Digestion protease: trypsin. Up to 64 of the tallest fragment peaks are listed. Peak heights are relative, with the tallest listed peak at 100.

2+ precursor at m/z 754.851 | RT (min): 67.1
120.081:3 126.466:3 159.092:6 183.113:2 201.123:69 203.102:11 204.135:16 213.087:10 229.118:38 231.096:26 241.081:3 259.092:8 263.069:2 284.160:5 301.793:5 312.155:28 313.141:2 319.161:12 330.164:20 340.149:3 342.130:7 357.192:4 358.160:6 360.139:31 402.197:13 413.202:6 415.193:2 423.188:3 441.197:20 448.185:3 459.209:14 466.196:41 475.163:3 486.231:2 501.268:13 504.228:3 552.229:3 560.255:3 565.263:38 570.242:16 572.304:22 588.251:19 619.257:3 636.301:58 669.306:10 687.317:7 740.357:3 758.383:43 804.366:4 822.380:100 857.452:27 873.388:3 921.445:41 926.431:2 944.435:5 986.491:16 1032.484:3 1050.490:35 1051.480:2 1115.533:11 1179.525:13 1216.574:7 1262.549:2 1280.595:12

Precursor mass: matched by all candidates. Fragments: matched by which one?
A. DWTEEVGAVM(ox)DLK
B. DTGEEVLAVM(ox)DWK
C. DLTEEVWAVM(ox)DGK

C, i.e. DLTEEVWAVM(ox)DGK. Matched b and y ions by option: 0 for A, 0 for B and 17 for C.

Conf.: 99%
Matched peaks: immonium W = 159.092; a2 = 201.123; TE-CO internal = 203.102; y2 = 204.135; TE-H2O internal = 213.087; b2 = 229.118; TE internal = 231.096; EE-H2O internal = 241.081; EE internal = 259.092; M(ox)D internal = 263.069; b3-H2O = 312.155; y3 = 319.161; b3 = 330.164; EEV-H2O internal = 340.149; TEE-H2O internal = 342.130; VWA internal = 357.192; EEV internal = 358.160; TEE internal = 360.139; y4-CH4SO = 402.197; b4-H2O = 441.197; y4-H2O = 448.185; b4 = 459.209; y4 = 466.196; EVWA internal = 486.231; y5-CH4SO = 501.268; WAVM(ox) internal = 504.228; a5 = 560.255; y5 = 565.263; b5-H2O = 570.242; y6-CH4SO = 572.304; b5 = 588.251; y6 = 636.301; b6-H2O = 669.306; b6 = 687.317; y7-CH4SO = 758.383; y7-H2O = 804.366; y7 = 822.380; y8-CH4SO = 857.452; b7 = 873.388; y8 = 921.445; b8-H2O = 926.431; b8 = 944.435; y9-CH4SO = 986.491; y9-H2O = 1032.484; y9 = 1050.490; y10-CH4SO = 1115.533; y10 = 1179.525; y11-CH4SO = 1216.574; y11 = 1280.595